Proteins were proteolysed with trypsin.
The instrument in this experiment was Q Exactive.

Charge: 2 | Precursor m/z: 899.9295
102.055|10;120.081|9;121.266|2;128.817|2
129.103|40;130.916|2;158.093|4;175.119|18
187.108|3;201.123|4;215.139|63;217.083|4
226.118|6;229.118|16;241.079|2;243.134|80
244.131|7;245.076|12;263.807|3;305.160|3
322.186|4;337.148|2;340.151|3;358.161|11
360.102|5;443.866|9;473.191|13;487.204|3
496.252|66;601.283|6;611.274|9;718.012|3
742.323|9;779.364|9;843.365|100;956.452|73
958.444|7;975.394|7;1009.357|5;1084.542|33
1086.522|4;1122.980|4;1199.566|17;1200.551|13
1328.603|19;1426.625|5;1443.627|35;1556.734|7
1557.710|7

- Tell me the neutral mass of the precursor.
  It is 1797.844 Da, since (m/z − 1.00728) × 2 gives that value.

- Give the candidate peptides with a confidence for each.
  LEIDEDKITMDSSFR (0.99)

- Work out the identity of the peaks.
  y7 = 843.365, b2 = 243.134, y8 = 956.452, y4 = 496.252, a2 = 215.139, y12 = 1443.627, y9 = 1084.542, y11 = 1328.603, y1 = 175.119, y10 = 1199.566, int. ID = 229.118, int. DE = 245.076, int. EID = 358.161, imm E = 102.055, y5 = 611.274, imm F = 120.081, y6 = 742.323, y13 = 1556.734, y12-NH3 = 1426.625, int. DED = 360.102, int. ID-CO = 201.123, y1-NH3 = 158.093, int. DE-CO = 217.083, y2 = 322.186, int. EIDE = 487.204, int. EID-H2O = 340.151, y2-NH3 = 305.160

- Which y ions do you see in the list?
  y1, y2, y4, y5, y6, y7, y8, y9, y10, y11, y12 and y13.

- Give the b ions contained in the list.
  b2.